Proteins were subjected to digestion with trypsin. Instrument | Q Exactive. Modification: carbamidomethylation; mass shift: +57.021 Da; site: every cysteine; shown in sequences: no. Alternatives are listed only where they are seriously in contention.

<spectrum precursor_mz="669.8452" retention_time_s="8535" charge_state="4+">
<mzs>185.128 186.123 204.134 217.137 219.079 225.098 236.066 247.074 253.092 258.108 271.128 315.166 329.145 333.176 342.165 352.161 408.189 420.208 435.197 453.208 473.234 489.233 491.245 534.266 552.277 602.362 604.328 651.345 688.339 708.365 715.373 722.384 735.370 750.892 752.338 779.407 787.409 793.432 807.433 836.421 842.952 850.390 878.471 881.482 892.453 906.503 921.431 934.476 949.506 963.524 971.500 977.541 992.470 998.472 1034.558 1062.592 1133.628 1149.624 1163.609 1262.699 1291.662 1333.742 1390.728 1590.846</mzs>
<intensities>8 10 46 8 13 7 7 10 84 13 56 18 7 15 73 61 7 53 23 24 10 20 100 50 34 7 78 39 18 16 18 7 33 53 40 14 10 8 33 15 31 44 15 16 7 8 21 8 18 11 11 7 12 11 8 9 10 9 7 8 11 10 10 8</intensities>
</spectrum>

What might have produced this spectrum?
- DHVTVVGAGITLHEALAAADMLASEGK (99%)

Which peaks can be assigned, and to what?
491.245 = y5; 253.092 = b2; 604.328 = y6; 352.161 = b3; 420.208 = y4; 750.892 = b15 2+; 534.266 = b5-H2O; 204.134 = y2; 850.390 = y8; 651.345 = b6; 552.277 = b5; 735.370 = y7; 807.433 = b16 2+; 842.952 = b17 2+; 453.208 = b4; 435.197 = b4-H2O; 921.431 = y9; 949.506 = b10; 315.166 = y3-H2O; 715.373 = b14 2+; 708.365 = b7; 878.471 = b18 2+; 333.176 = y3; 836.421 = b9; 779.407 = b8; 258.108 = internal AAD; 219.079 = internal DM-CO; 992.470 = y10; 971.500 = b20 2+; 247.074 = internal DM; 186.123 = y2-H2O; 473.234 = y5-H2O; 185.128 = internal AL; 329.145 = internal AAAD; 225.098 = a2

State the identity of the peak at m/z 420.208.
The ion observed at m/z 420.208 is y4. It represents the last 4 residues (SEGK), charge 1+.

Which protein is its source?
Transketolase (tktb, A0A8C4HB22), residues 505 to 531.

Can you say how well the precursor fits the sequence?
A theoretical m/z of 669.8470 puts the error at -2.7 ppm.

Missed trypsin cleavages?
Missed cleavages: none.